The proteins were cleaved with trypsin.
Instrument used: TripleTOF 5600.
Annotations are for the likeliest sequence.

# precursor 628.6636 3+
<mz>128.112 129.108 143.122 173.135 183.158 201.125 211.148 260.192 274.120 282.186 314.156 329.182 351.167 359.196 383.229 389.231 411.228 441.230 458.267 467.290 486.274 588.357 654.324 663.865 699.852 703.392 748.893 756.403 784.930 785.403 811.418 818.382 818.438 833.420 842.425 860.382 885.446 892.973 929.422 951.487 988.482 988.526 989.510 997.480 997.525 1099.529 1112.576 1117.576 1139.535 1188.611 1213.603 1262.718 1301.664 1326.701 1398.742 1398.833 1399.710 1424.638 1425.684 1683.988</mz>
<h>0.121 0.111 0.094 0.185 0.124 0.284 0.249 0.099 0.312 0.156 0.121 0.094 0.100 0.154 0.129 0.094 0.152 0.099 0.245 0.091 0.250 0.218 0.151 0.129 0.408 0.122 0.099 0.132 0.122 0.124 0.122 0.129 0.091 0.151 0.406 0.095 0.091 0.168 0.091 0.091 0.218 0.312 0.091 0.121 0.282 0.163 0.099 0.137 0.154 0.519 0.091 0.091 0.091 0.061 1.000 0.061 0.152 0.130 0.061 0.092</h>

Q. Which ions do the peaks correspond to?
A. 173.135: a2 | 201.125: b2 | 211.148: int LP | 260.192: y2 | 282.186: int PLA | 411.228: int PLAE | 458.267: a5 | 486.274: b5 | 588.357: y5 | 699.852: y13^2 | 703.392: y6 | 756.403: y14^2 | 784.930: y15^2 | 818.382: y7 | 833.420: y16-H2O^2 | 842.425: y16^2 | 892.973: y17^2 | 988.526: y9 | 1099.529: y10-H2O | 1117.576: y10 | 1188.611: y11 | 1301.664: y12 | 1398.742: y13

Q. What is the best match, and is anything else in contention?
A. VTDGLPLAEGLDDGRDLK
ID confidence: almost certain, 99%

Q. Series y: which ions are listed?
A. y2, y5, y6, y7, y9, y10, y11, y12, y13, y14, y15, y16 and y17.

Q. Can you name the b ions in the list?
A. b2 and b5.